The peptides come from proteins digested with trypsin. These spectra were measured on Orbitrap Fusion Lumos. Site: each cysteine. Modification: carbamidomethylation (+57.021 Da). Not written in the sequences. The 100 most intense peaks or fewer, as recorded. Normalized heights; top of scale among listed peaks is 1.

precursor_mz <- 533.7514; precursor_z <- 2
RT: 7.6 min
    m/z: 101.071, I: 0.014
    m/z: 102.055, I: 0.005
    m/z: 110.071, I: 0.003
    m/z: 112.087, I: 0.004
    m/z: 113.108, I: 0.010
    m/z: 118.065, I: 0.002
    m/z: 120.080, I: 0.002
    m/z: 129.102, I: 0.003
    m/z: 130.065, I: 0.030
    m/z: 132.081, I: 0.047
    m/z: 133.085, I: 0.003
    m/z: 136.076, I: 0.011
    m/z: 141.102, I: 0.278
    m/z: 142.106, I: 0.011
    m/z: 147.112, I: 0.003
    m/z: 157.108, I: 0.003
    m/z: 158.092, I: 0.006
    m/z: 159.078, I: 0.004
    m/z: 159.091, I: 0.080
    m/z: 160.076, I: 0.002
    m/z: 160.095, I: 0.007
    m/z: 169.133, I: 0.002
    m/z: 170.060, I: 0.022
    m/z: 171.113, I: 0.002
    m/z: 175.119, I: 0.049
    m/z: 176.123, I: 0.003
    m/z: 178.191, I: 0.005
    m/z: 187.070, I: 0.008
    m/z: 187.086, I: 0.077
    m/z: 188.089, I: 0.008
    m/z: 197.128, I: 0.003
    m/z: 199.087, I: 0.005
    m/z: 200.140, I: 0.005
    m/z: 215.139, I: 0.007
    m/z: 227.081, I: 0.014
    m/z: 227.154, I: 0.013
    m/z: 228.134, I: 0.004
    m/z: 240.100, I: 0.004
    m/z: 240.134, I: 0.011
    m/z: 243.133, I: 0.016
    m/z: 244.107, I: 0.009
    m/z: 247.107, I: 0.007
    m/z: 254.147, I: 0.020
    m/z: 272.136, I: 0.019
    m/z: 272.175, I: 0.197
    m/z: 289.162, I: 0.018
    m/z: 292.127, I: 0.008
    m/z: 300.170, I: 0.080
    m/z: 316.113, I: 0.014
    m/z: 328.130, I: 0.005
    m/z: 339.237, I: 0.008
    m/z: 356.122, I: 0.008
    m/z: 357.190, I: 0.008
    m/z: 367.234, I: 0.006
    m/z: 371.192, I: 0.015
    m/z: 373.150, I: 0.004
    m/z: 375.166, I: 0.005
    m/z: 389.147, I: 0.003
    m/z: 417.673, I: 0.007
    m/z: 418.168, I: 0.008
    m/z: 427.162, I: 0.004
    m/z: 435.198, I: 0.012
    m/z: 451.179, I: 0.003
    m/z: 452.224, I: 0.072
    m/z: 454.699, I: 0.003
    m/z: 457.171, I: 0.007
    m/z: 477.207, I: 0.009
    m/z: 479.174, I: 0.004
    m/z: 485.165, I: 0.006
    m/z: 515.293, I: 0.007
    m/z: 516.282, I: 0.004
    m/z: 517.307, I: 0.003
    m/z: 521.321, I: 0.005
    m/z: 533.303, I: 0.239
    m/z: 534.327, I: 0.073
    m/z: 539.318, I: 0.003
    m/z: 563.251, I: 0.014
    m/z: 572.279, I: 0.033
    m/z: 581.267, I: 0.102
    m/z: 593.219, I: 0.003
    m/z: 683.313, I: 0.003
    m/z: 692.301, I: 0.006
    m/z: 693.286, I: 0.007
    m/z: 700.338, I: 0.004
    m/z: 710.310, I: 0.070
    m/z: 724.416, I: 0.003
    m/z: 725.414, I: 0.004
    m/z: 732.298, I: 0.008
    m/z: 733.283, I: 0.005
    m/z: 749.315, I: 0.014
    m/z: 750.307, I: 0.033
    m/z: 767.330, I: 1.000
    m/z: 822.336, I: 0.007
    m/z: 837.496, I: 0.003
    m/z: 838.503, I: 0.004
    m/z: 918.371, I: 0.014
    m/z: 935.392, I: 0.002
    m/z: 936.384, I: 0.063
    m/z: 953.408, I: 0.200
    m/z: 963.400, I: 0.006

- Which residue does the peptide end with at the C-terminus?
  Arginine [R].

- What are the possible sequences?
    LWGEEYNR, 0.99

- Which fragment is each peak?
  imm(E) = 102.055, imm(R-NH3) = 112.087, imm(Y) = 136.076, y1-H2O+ = 157.108, y1-NH3+ = 158.092, GE-CO internal = 159.078, imm(W) = 159.091, imm(W) 13C = 160.095, y1+ = 175.119, y1+ 13C = 176.123, GE internal = 187.070, WG internal = 244.107, y2-NH3+ = 272.136, a2+ = 272.175, y2+ = 289.162, b2+ = 300.170, GEE internal = 316.113, b3+ = 357.190, WGE internal = 373.150, y6-H2O++ = 375.166, y3-NH3+ = 435.198, y3+ = 452.224, y7++ = 477.207, GEEY internal = 479.174, y4-H2O+ = 563.251, y4+ = 581.267, y5-H2O+ = 692.301, y5-NH3+ = 693.286, y5+ = 710.310, y6-H2O+ = 749.315, y6-NH3+ = 750.307, y6+ = 767.330, y7-H2O+ = 935.392, y7-NH3+ = 936.384, y7+ = 953.408

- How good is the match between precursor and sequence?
  The computed m/z is 533.7513; the error is therefore +0.3 ppm.